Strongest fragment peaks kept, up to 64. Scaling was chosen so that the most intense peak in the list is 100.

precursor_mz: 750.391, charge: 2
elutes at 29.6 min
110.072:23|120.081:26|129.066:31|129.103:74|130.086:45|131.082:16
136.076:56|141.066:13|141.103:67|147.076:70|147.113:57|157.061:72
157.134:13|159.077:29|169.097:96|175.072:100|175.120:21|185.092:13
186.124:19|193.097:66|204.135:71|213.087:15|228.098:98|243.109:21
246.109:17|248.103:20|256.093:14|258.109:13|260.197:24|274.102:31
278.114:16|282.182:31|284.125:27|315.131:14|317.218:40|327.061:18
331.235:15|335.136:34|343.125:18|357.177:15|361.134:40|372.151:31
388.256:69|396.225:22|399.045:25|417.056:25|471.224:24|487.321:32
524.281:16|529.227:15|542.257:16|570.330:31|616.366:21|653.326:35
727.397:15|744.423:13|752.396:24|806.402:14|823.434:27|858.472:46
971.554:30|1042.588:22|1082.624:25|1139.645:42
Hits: {"SSADPALNQE[Carbamidomethyl]VALK": "very low", "SSADPALNQEVALK[Carbamidomethyl]": "very low"}
Peaks accounted for for the leading candidate:
147.113	y1
260.197	y2
331.235	y3
616.366	y5
744.423	y6
858.472	y7
971.554	y8
1042.588	y9
1139.645	y10
570.330	y10^2
175.072	b2
246.109	b3
361.134	b4
529.227	b6
129.103	y1-H2O
130.086	y1-NH3
727.397	y6-NH3
157.061	b2-H2O
228.098	b3-H2O
343.125	b4-H2O
147.076	a2
256.093	internal-SAD-H2O
274.102	internal-SAD
282.182	internal-PAL
284.125	internal-ADP
357.177	internal-E[Carbamidomethyl]VA
396.225	internal-PALN
524.281	internal-PALNQ
542.257	internal-LNQE[Carbamidomethyl]

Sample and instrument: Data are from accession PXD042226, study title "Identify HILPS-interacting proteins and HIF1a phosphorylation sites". The sample was sourced from Homo sapiens. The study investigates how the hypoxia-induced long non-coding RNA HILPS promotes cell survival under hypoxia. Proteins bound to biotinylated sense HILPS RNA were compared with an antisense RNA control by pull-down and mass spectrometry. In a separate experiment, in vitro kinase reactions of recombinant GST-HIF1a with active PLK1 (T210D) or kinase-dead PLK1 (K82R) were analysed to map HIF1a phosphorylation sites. Sample conditions: material: in vitro kinase reaction (recombinant GST-HIF1a); treatment: kinase: PLK1 K82R (kinase-dead control). The enzyme used for digestion was trypsin. The peptide ions were fragmented by HCD; the mass spectrometer was Q Exactive.